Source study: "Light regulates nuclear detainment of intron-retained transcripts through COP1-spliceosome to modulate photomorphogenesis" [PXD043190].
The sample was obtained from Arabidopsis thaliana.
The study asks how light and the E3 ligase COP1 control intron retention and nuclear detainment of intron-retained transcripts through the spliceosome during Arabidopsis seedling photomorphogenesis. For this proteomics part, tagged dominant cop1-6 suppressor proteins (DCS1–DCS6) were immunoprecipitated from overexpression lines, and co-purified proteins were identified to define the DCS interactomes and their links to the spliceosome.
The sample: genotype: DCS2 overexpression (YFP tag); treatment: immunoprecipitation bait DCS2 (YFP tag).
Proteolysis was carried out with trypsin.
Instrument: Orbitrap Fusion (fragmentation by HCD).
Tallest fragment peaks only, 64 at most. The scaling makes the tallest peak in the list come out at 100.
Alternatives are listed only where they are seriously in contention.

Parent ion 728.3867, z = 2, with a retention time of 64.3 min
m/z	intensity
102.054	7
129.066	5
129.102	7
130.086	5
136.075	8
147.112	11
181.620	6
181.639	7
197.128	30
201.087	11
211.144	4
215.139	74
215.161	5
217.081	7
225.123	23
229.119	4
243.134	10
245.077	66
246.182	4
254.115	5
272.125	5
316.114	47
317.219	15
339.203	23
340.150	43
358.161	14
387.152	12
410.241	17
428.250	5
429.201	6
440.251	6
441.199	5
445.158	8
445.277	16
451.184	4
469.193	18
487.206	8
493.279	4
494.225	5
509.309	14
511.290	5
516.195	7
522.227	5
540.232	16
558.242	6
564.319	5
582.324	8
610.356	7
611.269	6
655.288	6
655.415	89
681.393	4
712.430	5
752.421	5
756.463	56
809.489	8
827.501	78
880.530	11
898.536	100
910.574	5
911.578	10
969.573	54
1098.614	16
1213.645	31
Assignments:
- 147.112: y1
- 246.182: y2
- 317.219: y3
- 445.277: y4
- 655.415: y6
- 756.463: y7
- 827.501: y8
- 898.536: y9
- 969.573: y10
- 1098.614: y11
- 1213.645: y12
- 243.134: b2
- 358.161: b3
- 487.206: b4
- 558.242: b5
- 129.102: y1-H2O
- 130.086: y1-NH3
- 428.250: y4-NH3
- 809.489: y8-H2O
- 880.530: y9-H2O
- 225.123: b2-H2O
- 340.150: b3-H2O
- 469.193: b4-H2O
- 540.232: b5-H2O
- 611.269: b6-H2O
- 102.054: a1
- 215.139: a2
- 201.087: internal-EA
- 211.144: internal-PL
- 217.081: internal-DE-CO
- 229.119: internal-ID
- 245.077: internal-DE
- 254.115: internal-EAA-H2O
- 272.125: internal-EAA
- 316.114: internal-DEA
- 339.203: internal-PLQ
- 387.152: internal-DEAA
- 410.241: internal-PLQA
- 429.201: internal-IDEA
- 440.251: internal-TPLQ
- 509.309: internal-PLQAV
Best match: EIDEAAATPLQAVK
Reliability: 99%
Calculated monoisotopic mass: 1454.7617 Da; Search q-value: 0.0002; Species: Arabidopsis thaliana; Observed mass: 1454.759 Da; Cleavage: one end was not made by the enzyme; Residues whose order the peaks leave open: E1-I2, P9-L10